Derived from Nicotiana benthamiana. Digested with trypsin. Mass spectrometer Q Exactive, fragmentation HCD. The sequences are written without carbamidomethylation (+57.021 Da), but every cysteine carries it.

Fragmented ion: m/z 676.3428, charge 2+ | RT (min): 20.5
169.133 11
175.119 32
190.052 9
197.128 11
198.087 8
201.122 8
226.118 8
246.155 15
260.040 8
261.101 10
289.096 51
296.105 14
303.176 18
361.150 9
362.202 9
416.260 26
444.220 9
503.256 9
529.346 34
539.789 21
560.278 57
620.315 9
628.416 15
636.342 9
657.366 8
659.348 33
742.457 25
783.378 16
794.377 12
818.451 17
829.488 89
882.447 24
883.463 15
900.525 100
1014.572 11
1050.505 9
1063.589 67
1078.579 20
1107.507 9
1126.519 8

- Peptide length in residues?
  12 residues long.

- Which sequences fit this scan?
  1) AGCYASNVIIQR (0.99)

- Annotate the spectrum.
  y_1 +R: 175.119
y_2 +Q: 303.176
y_3 +I: 416.260
y_4 +I: 529.346
y_5 +V: 628.416
y_6 +N: 742.457
y_7 +S: 829.488
y_8 +A: 900.525
y_9 +Y: 1063.589
b_3 +AGC: 289.096
a_3: 261.101

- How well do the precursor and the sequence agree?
  The calculated m/z equals 676.3430; accordingly, the error equals -0.3 ppm.

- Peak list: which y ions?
  y1, y2, y3, y4, y5, y6, y7, y8 and y9.